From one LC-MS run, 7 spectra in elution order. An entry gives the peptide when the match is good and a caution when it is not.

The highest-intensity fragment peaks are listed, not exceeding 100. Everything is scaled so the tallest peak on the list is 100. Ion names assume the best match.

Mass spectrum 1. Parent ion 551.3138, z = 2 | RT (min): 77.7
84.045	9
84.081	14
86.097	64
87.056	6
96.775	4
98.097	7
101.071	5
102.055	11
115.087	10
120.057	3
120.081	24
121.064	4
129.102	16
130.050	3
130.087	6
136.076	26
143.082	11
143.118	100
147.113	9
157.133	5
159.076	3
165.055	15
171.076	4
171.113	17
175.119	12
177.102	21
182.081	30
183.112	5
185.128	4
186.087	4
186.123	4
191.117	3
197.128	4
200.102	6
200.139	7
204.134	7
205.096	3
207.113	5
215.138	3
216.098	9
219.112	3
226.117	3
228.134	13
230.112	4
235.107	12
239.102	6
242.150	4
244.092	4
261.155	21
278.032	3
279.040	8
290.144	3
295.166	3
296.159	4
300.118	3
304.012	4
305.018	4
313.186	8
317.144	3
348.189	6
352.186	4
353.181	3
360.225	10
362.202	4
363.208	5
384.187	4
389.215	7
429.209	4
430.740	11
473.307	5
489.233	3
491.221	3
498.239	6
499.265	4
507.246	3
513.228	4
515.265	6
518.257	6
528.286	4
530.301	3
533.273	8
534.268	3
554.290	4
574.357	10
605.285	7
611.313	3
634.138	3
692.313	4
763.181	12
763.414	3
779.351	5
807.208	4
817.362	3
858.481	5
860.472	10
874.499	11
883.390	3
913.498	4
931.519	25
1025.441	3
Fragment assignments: 84.081 = imm. K-NH3, 86.097 = imm. L/I, 87.056 = imm. N, 129.102 = y1-H2O, 130.087 = y1-NH3, 143.118 = a1, 147.113 = y1, 171.113 = b1, 200.139 = a2, 228.134 = b2, 261.155 = y2, 360.225 = y3, 429.209 = b4, 473.307 = y4, 574.357 = y5, 611.313 = b6-H2O, 874.499 = y8, 931.519 = y9
Matches:
#1 [Carbamidomethyl]-IGSNVTIVNK 0.85
#2 another sequence or form 0.15
Backbone bonds with an ion: 8 of 9 | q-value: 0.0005

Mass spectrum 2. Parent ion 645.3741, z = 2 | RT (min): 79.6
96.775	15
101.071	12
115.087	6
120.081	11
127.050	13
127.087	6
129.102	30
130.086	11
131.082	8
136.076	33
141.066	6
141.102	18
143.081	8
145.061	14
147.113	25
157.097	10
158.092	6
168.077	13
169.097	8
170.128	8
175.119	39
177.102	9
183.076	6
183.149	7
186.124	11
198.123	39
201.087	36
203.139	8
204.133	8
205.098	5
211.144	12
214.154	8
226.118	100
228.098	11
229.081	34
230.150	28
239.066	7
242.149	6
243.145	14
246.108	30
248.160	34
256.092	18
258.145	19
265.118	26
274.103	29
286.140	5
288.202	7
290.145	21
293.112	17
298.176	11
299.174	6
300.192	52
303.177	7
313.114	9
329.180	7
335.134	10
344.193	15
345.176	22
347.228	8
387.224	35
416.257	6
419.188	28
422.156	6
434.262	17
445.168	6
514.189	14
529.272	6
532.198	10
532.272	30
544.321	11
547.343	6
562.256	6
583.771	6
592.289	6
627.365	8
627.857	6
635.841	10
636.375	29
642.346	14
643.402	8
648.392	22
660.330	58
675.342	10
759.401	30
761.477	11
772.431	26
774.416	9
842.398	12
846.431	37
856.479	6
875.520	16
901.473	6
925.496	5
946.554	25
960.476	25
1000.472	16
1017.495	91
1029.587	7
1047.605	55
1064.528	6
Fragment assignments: 129.102 = y1-H2O, 130.086 = y1-NH3, 147.113 = y1, 226.118 = b2-NH3, 230.150 = y2-H2O, 243.145 = b2, 248.160 = y2, 300.192 = int(LSV), 329.180 = int(NIT), 344.193 = b3, 347.228 = y3, 434.262 = y4, 529.272 = b5, 547.343 = y5, 636.375 = parent-H2O(2+), 648.392 = y6, 761.477 = y7, 875.520 = y8, 946.554 = y9, 1029.587 = y10-H2O, 1047.605 = y10
Matches:
#1 [Carbamidomethyl]-GKTANITLSVTK 0.50
#2 GK[Carbamidomethyl]TANITLSVTK 0.25
#3 another sequence or form 0.25
The peaks do not settle the modification site.

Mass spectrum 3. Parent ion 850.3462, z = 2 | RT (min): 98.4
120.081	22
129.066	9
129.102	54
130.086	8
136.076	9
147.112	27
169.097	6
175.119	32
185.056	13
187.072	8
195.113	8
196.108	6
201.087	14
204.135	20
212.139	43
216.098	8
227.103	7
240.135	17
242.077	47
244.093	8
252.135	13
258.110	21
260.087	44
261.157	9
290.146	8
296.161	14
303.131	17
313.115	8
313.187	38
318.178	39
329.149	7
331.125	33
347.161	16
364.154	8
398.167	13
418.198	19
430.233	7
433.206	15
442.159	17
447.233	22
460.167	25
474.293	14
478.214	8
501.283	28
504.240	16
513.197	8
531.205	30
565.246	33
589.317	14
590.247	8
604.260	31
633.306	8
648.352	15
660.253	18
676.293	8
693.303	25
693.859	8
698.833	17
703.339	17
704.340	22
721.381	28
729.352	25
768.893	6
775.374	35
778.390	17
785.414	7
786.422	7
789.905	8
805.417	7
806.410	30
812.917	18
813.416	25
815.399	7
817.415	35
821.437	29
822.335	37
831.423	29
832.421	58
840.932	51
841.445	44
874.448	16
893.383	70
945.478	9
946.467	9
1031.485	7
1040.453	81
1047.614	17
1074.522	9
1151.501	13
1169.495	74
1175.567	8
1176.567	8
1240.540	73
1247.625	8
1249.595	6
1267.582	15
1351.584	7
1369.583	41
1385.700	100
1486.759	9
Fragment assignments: 120.081 = imm. F, 129.102 = y1-H2O, 130.086 = y1-NH3, 147.112 = y1, 185.056 = b2-H2O, 216.098 = int(SGA), 242.077 = b3-H2O, 258.110 = int(GAE), 260.087 = b3, 303.131 = a4, 313.115 = b4-H2O, 331.125 = b4, 442.159 = b5-H2O, 460.167 = b5, 478.214 = y4, 513.197 = b6-H2O, 531.205 = b6, 565.246 = y5, 660.253 = b7, 676.293 = y12-H2O(2+), 693.303 = y6, 893.383 = y8, 1040.453 = y9, 1169.495 = y10, 1240.540 = y11, 1369.583 = y12
Matches:
#1 DSGAEAEFAEQSS[Formyl]ESK 0.45
#2 DSGAEAEFAEQSSES[Formyl]K 0.45
#3 another sequence or form 0.10
The peaks do not settle the modification site.

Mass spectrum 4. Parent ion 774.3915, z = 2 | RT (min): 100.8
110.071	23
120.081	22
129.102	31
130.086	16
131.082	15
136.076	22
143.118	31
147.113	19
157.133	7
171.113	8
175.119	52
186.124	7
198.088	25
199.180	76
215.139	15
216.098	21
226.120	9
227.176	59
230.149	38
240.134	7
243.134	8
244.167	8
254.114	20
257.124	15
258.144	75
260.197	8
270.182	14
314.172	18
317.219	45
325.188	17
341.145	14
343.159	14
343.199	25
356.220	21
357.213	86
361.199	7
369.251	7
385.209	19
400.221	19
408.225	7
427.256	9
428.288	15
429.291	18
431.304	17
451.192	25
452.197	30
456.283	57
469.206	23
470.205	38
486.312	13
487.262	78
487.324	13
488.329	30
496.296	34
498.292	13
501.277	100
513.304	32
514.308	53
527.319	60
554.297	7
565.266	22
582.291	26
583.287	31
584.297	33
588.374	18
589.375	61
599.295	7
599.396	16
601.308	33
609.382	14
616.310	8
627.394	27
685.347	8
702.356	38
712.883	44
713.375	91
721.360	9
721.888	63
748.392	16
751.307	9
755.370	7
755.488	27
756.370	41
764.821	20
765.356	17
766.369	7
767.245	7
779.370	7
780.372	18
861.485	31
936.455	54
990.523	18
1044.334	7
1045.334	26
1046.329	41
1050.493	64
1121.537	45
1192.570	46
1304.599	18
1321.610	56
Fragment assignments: 136.076 = imm. Y, 175.119 = y1, 199.180 = a2, 227.176 = b2, 257.124 = int(AAN), 314.172 = int(IEA), 356.220 = b3, 385.209 = int(IEAA), 427.256 = b4, 487.262 = y4, 498.292 = b5, 583.287 = y5-H2O, 601.308 = y5, 702.356 = y6, 755.370 = y7-H2O, 756.370 = y7-NH3, 936.455 = y8, 1050.493 = y9, 1121.537 = y10, 1192.570 = y11, 1304.599 = y12-NH3, 1321.610 = y12
Matches:
#1 IIEAANYATNPTNR 0.99
Backbone bonds with an ion: 9 of 13 | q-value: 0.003 | Specificity: one end was not made by the enzyme

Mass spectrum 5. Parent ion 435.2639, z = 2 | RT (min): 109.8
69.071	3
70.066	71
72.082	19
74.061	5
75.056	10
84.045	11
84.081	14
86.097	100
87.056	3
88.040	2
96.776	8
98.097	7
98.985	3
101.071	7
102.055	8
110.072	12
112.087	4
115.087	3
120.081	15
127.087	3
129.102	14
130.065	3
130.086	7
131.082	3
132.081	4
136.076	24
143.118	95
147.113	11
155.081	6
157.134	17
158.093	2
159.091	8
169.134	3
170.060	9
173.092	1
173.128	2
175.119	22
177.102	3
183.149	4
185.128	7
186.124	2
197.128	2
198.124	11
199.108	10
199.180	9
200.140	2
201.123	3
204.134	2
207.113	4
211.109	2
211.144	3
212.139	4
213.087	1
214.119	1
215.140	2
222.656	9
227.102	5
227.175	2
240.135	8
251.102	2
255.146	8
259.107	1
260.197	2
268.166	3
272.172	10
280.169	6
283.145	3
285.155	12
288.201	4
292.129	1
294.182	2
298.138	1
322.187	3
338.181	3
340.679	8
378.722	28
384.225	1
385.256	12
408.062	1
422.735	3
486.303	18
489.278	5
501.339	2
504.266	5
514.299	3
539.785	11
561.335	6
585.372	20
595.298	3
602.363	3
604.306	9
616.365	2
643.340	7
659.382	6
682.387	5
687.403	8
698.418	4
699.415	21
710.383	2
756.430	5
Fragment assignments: 70.066 = imm. P, 72.082 = imm. V, 74.061 = imm. T, 86.097 = imm. L/I, 87.056 = imm. N, 112.087 = imm. R-NH3, 143.118 = a1, 158.093 = y1-NH3, 173.128 = int(VT-CO), 175.119 = y1, 183.149 = int(LP-CO), 186.124 = int(NV-CO), 197.128 = int(TL-H2O), 201.123 = int(VT), 211.144 = int(LP), 214.119 = int(NV), 215.140 = int(TL), 255.146 = y2-NH3, 272.172 = y2, 285.155 = b2, 384.225 = b3, 385.256 = y3, 486.303 = y4, 585.372 = y5, 682.387 = y6-NH3, 699.415 = y6
Matches:
#1 [Carbamidomethyl]-INVTLPR 0.75
#2 another sequence or form 0.25

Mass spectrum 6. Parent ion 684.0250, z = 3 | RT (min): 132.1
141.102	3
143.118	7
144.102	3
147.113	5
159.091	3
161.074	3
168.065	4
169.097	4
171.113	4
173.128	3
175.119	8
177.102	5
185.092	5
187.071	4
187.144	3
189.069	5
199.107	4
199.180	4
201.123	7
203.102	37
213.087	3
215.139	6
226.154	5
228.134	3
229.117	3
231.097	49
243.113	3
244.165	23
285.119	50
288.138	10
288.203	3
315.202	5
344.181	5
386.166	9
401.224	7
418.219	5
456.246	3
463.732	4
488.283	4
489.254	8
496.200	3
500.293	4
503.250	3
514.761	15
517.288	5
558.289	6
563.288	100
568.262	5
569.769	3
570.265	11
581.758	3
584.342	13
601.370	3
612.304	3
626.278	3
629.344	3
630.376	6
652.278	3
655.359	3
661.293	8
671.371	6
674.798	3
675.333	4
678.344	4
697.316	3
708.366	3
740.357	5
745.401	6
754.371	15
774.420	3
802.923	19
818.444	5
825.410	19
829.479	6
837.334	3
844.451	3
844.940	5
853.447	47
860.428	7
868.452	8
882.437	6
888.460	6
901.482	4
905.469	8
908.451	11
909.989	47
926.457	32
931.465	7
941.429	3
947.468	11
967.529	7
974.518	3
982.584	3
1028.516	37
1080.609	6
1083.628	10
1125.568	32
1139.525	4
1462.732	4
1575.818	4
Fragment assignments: 147.113 = y1, 203.102 = a2, 213.087 = b2-H2O, 226.154 = y2-H2O, 231.097 = b2, 244.165 = y2, 315.202 = y3, 344.181 = b3, 558.289 = y5, 671.371 = y6, 802.923 = y15(2+), 818.444 = y7, 844.940 = y16-NH3(2+), 853.447 = y16(2+), 901.482 = y17-NH3(2+), 905.469 = y8, 909.989 = y17(2+), 974.518 = y18(2+)
Matches:
#1 TEITGSRLTNASFINEAPK at M+1 0.99
Backbone bonds with an ion: 11 of 18 | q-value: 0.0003

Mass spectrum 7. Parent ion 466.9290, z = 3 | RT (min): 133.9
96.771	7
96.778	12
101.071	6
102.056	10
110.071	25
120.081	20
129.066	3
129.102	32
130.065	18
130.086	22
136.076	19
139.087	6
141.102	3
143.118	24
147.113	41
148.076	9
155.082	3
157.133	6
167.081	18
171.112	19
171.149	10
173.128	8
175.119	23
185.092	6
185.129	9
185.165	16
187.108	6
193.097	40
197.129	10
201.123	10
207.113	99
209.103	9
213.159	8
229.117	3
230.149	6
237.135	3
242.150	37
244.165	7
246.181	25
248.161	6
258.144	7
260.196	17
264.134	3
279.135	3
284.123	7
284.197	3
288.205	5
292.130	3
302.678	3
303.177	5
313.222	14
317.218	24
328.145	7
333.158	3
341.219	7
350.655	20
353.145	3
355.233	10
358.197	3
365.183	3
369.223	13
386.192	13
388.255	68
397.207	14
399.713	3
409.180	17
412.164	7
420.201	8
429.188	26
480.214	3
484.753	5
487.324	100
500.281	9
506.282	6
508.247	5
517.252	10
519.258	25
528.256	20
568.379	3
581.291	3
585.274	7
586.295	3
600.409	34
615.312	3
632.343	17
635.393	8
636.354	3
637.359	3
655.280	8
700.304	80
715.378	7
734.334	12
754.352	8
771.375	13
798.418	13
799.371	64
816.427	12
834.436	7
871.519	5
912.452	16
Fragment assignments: 110.071 = imm. H, 129.102 = y1-H2O, 130.086 = y1-NH3, 136.076 = imm. Y, 143.118 = int(VA-CO), 147.113 = y1, 171.112 = int(VA), 185.165 = int(VI-CO), 193.097 = a1, 209.103 = int(AH), 213.159 = int(VI), 237.135 = int(HV), 242.150 = int(VAA), 244.165 = y5(2+), 246.181 = y2, 264.134 = a2, 284.197 = int(IVA), 292.130 = b2, 317.218 = y3, 341.219 = int(VAAV), 350.655 = b6(2+), 355.233 = int(IVAA), 388.255 = y4, 409.180 = int(HVGD), 429.188 = b3, 487.324 = y5, 528.256 = b4, 585.274 = b5, 600.409 = y6, 700.304 = b6, 771.375 = a7, 799.371 = b7, 871.519 = y9, 912.452 = b8
Matches:
#1 [Carbamidomethyl]-YAHVGDVIVAAVK 0.65
#2 YAH[Carbamidomethyl]VGDVIVAAVK 0.05
#3 another sequence or form 0.30
The peaks do not settle the modification site.

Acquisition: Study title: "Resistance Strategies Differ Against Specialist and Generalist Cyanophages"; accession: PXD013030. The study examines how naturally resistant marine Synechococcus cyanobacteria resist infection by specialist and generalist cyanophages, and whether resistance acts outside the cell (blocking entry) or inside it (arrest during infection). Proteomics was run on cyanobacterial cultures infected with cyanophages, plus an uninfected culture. Sample conditions: organism: Synechococcus; treatment: cyanophage infection. The peptides result from digestion with trypsin. Acquisition details: instrument Q Exactive, fragmentation HCD.